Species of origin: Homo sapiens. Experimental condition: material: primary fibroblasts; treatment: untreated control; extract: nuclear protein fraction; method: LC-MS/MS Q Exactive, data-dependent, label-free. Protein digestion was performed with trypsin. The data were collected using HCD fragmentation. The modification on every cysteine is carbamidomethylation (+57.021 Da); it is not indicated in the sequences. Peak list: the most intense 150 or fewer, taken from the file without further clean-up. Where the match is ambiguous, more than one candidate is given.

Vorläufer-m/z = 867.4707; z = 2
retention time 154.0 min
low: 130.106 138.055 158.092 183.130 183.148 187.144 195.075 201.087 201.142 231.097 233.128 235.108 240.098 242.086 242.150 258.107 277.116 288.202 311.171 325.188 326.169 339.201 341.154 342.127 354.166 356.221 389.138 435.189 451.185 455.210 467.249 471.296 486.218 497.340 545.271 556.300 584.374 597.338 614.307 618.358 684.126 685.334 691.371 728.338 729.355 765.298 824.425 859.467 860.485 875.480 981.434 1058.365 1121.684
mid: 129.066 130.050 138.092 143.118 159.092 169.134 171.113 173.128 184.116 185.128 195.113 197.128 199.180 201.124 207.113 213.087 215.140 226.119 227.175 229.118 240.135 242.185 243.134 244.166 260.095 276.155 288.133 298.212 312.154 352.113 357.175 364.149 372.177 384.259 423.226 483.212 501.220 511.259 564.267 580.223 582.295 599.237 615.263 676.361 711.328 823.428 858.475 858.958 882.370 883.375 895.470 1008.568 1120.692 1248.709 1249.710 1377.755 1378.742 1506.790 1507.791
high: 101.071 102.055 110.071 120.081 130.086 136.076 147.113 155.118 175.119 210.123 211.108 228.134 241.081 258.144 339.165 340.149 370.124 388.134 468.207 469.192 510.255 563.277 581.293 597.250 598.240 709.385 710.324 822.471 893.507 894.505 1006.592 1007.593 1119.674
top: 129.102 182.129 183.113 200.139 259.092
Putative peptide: QVEEEILALKASFEK
Chance of being right: 0.99
Modified residues: none
Monoisotopic mass: 1732.9247 Da
Error: +1.2 ppm
Matched intensity: 68%
Bonds covered: 13 of 14
Protein match: Plectin (PLEC, Q15149)
Taxon: Homo sapiens
Residues the ladder does not order: Q1-V2
Peaks accounted for:
- 200.139: a2
- 129.102: y1-H2O
- 259.092: int(EE)
- 893.507: y8
- 241.081: int(EE-H2O)
- 581.293: y5
- 1006.592: y9
- 102.055: imm. E
- 210.123: b2-H2O
- 120.081: imm. F
- 597.250: b5-H2O
- 709.385: y6
- 211.108: b2-NH3
- 228.134: b2
- 340.149: b3-NH3
- 1007.593: y9 iso1
- 598.240: b5-NH3
- 822.471: y7
- 147.113: y1
- 370.124: int(EEE-H2O)
- 339.165: b3-H2O
- 388.134: int(EEE)
- 894.505: y8 iso1
- 510.255: y4
- 563.277: y5-H2O
- 469.192: b4-NH3
- 468.207: b4-H2O
- 130.086: y1-NH3
- 258.144: y2-H2O
- 101.071: a1
- 1119.674: y10
- 582.295: y5 iso1
- 215.140: int(EI-CO)
- 423.226: y3
- 242.185: int(LK)
- 201.124: int(VE-CO)
- 298.212: int(ILA)
- 207.113: int(SF-CO)
- 1249.710: y11 iso1
- 1506.790: y13
- 276.155: y2
- 615.263: b5
- 357.175: b3
- 858.958: parent-NH3++
- 1248.709: y11
- 511.259: y4 iso1
- 227.175: int(IL)
- 243.134: int(EI)
- 564.267: y5-NH3
- 229.118: int(VE)
- 372.177: int(EEI)
- 260.095: int(EE) iso1
- 185.128: int(LA)
- 1507.791: y13 iso1
- 1377.755: y12
- 364.149: int(SFE)
- 501.220: int(EEEI)
- 199.180: int(IL-CO)
- 384.259: int(ALKA)
- 341.154: b3-NH3 iso1
- 859.467: parent-NH3++ iso1
- 435.189: int(ASFE)
- 691.371: y6-H2O
- 354.166: int(EEI-H2O)
- 231.097: int(EE-CO)
- 486.218: b4
- 728.338: b6
- 242.086: int(EE-H2O) iso1
- 235.108: int(SF)
- 389.138: int(EEE) iso1
- 130.106: y1-H2O iso1
- 201.142: a2 iso1
- 277.116: int(FE)